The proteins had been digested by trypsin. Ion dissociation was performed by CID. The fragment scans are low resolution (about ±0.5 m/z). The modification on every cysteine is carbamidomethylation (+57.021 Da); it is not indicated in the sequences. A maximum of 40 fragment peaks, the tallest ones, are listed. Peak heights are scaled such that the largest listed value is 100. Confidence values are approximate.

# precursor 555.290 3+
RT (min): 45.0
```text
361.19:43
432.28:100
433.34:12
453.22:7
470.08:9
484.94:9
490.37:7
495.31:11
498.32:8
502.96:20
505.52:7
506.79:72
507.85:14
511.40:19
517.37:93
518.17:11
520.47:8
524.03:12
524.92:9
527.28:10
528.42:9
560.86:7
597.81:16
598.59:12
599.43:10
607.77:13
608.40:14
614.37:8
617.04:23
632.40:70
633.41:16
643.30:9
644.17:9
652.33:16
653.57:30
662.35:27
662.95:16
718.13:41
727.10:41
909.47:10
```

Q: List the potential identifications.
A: NPEEFKTSVSLAVSR [almost certain]

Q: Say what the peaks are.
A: 361.19 y3; 432.28 y4; 433.34 y4+i; 453.22 b4-NH3; 470.08 b4; 527.28 y5-H2O; 597.81 y11^2; 614.37 y6-H2O; 617.04 b11^2; 632.40 y6; 633.41 y6+i; 652.33 b12^2; 662.35 y12^2; 727.10 y13^2